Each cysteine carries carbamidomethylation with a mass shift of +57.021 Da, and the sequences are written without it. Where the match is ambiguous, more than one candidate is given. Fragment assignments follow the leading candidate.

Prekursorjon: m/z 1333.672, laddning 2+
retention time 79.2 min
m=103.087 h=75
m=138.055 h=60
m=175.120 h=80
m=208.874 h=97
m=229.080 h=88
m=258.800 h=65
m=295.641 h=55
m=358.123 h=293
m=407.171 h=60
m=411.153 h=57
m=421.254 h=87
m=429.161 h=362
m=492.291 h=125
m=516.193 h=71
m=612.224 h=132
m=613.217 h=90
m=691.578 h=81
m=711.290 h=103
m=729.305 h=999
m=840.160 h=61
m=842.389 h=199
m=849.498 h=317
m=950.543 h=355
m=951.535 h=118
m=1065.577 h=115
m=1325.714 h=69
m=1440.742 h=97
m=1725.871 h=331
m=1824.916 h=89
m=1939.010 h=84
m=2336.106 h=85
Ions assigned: y1 = 175.120, b2 = 229.080, b3 = 358.123, b4-H2O = 411.153, y3 = 421.254, b4 = 429.161, y4 = 492.291, b5 = 516.193, b6-H2O = 612.224, b6-NH3 = 613.217, b7-H2O = 711.290, b7 = 729.305, b8 = 842.389, y7 = 849.498, y8 = 950.543, y9 = 1065.577, y11 = 1325.714, y12 = 1440.742, y15 = 1725.871
Best candidate: [Acetyl]-DAEASNVLVGEVDFLDTPFIAFVR
How sure: fairly confident
Chemical formula: C122H184N28O39; Monoisotopic mass: 2665.3275 Da; Bonds covered: 15 of 23; Protein: Electrogenic sodium bicarbonate cotransporter 1 (SLC4A4, Q9Y6R1); Residues: 281-304; Taxon: Homo sapiens; Order taken from the database: D1-A2, N6-V7, G10-V12, F14-L15, P18-I20, F22-V23

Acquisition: The sample was taken from Homo sapiens. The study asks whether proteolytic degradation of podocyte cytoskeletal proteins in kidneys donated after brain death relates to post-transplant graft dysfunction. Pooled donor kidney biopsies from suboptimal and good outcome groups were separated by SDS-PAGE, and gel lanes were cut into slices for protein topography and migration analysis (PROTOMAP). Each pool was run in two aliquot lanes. Conditions of this sample: run type: fraction series; material: kidney cortex biopsy, pooled; fraction: gel slice 05. For digestion, trypsin was used. What were the spectra measured on? Q Exactive HF.